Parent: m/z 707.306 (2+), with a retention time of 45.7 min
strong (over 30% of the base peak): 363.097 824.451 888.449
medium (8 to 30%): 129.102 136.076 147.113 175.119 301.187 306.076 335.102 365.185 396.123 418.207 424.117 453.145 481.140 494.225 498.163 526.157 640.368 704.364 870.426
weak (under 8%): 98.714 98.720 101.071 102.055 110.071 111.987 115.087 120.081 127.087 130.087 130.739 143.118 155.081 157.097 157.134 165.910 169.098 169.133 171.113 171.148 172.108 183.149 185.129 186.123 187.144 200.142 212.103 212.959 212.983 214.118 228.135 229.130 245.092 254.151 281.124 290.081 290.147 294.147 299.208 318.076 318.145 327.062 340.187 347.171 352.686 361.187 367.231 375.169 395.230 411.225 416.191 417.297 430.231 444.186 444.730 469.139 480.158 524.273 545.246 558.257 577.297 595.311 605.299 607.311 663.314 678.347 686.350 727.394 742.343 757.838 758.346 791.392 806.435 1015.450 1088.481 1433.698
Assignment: C[Trioxidation]GPGYPSPLEAM[Oxidation]K [80%]
Observed mass: 1412.597 Da
Fragment matches: 147.113 is y1 +K; 294.147 is y2 +M[Oxidation]; 365.185 is y3 +A; 494.225 is y4 +E; 607.311 is y5 +L; 704.364 is y6 +P; 352.686 is y6^2; 791.392 is y7 +S; 888.449 is y8 +P; 444.730 is y8^2; 306.076 is b3 +C[Trioxidation]GP; 363.097 is b4 +G; 526.157 is b5 +Y; 129.102 is y1-H2O; 130.087 is y1-NH3; 301.187 is y3-CH4SO; 430.231 is y4-CH4SO; 640.368 is y6-CH4SO; 686.350 is y6-H2O; 727.394 is y7-CH4SO; 824.451 is y8-CH4SO; 335.102 is a4; 498.163 is a5; 212.103 is internal-GPG; 318.145 is internal-PGY; 340.187 is internal-PLE; 375.169 is internal-GPGY; 395.230 is internal-PSPL; 411.225 is internal-PLEA; 524.273 is internal-PSPLE; 558.257 is internal-PLEAM[Oxidation]; 595.311 is internal-PSPLEA; 102.055 is imm. E; 136.076 is imm. Y

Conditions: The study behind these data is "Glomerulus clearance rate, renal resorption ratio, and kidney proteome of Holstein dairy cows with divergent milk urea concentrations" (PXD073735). Species of origin: Bos taurus. Experimental condition: strain: German Holstein; material: kidney cortex and medulla; medium: total mixed ration, 15% crude protein. The protease used was trypsin. The instrument in this experiment was Q Exactive HF.